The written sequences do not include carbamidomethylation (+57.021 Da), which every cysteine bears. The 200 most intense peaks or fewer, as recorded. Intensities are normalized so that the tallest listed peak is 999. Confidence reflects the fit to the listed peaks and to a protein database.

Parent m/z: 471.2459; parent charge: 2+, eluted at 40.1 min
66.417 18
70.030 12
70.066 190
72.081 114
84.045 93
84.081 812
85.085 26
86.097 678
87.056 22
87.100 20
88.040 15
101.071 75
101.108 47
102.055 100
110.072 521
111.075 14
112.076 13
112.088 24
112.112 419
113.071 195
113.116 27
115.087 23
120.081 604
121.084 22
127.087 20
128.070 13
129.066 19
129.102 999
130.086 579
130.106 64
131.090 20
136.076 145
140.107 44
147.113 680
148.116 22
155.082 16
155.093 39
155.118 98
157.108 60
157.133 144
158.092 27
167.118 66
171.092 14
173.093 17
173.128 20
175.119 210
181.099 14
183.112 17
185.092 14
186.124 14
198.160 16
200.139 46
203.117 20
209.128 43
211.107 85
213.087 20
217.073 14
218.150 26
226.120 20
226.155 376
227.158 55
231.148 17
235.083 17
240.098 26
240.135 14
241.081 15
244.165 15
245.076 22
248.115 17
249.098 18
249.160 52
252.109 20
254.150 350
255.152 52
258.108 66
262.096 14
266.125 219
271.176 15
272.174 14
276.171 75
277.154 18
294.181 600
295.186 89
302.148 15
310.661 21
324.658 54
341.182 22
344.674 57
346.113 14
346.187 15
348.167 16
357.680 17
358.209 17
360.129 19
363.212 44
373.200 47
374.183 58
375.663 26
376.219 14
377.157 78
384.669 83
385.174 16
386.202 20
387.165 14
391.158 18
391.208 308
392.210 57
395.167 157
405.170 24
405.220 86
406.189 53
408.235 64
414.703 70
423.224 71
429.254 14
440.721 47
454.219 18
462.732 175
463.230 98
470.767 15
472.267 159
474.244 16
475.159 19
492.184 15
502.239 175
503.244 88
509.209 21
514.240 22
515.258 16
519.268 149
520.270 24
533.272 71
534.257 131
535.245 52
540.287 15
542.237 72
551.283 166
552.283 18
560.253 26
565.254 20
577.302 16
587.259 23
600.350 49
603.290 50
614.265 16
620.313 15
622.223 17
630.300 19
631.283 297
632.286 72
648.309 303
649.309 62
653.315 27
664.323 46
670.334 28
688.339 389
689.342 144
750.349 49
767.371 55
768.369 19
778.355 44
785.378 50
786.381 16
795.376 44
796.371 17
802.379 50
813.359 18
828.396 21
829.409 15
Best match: (+26.02)-LNHQEFK
ID confidence: 0.80
Alternative assignments: something unlisted [0.20]
Observed mass: 940.477 Da
Peak assignments: imm E-H2O at 84.045 | imm K-NH3 at 84.081 | imm K-NH3 M+1 at 85.085 | imm L/I at 86.097 | imm N at 87.056 | imm L/I M+1 at 87.100 | imm Q at 101.071 | imm K at 101.108 | imm E at 102.055 | imm H at 110.072 | imm H M+1 at 111.075 | a1 at 112.112 | a1 M+1 at 113.116 | imm F at 120.081 | imm F M+1 at 121.084 | y1-H2O at 129.102 | y1-NH3 at 130.086 | y1-H2O M+1 at 130.106 | y1-NH3 M+1 at 131.090 | b1 at 140.107 | y1 at 147.113 | y1 M+1 at 148.116 | a2 at 226.155 | a2 M+1 at 227.158 | int QE-H2O at 240.098 | int NH at 252.109 | b2 at 254.150 | b2 M+1 at 255.152 | int QE at 258.108 | int HQ at 266.125 | y2-H2O at 276.171 | y2-NH3 at 277.154 | y2 at 294.181 | y2 M+1 at 295.186 | b5^2+ at 324.658 | y5^2+ at 344.674 | a3 at 363.212 | b3-H2O at 373.200 | b3-NH3 at 374.183 | int HQE-H2O at 377.157 | b3 at 391.208 | b3 M+1 at 392.210 | int HQE at 395.167 | y3 at 423.224 | precursor-NH3^2+ at 462.732 | precursor-NH3^2+ M+1 at 463.230 | b4-NH3 at 502.239 | b4-NH3 M+1 at 503.244 | int NHQE at 509.209 | b4 at 519.268 | b4 M+1 at 520.270 | y4-H2O at 533.272 | y4-NH3 at 534.257 | int HQEF at 542.237 | y4 at 551.283 | y4 M+1 at 552.283 | a5 at 620.313 | b5-H2O at 630.300 | b5-NH3 at 631.283 | b5-NH3 M+1 at 632.286 | b5 at 648.309 | b5 M+1 at 649.309 | y5-H2O at 670.334 | y5 at 688.339 | y5 M+1 at 689.342 | b6-NH3 at 778.355 | b6 at 795.376 | y6 at 802.379

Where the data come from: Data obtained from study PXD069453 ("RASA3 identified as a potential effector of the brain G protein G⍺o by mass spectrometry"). Sample from Mus musculus. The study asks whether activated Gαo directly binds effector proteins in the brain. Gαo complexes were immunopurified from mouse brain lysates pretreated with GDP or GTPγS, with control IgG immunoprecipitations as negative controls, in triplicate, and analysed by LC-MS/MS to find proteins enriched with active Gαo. The digest was prepared with trypsin. Mass spectrometer used: Q Exactive Plus.